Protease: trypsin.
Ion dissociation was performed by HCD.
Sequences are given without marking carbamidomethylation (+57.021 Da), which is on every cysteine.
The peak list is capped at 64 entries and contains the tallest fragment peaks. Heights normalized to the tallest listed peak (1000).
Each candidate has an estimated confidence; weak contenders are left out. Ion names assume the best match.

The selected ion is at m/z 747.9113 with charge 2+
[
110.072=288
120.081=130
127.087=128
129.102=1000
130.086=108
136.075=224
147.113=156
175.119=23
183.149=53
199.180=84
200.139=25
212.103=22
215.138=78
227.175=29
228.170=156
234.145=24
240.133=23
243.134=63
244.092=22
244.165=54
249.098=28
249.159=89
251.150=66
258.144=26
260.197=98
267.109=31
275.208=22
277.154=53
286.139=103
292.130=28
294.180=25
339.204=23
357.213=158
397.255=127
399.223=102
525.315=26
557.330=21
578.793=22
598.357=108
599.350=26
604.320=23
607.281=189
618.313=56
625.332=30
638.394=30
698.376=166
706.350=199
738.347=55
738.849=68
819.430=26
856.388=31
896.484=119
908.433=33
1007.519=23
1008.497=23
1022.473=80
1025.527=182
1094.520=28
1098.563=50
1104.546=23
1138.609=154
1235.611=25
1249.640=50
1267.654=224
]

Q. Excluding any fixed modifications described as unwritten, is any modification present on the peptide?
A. Modifications to report: none.

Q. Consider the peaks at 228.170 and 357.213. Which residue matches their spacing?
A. They sit 129.043 apart, and that matches glutamate (E) (residue mass 129.043).

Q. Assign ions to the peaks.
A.
147.113: y1
260.197: y2
397.255: y3
525.315: y4
638.394: y5
896.484: y7
1025.527: y8
1138.609: y9
1267.654: y10
698.376: y11++
228.170: b2
357.213: b3
599.350: b5
1098.563: b9
1235.611: b10
618.313: b10++
129.102: y1-H2O
130.086: y1-NH3
1007.519: y8-H2O
1008.497: y8-NH3
1249.640: y10-H2O
625.332: y10-H2O++
339.204: b3-H2O
110.072: immonium H

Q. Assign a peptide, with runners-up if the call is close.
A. VKELEEELQHLK
Probability: 99%

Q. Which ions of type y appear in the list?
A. y1, y2, y3, y4, y5, y7, y8, y9, y10 and y11.

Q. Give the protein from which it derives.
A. TATA element modulatory factor (TMF1, P82094), residues 597 to 608.

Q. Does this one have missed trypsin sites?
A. missed=1; after K2.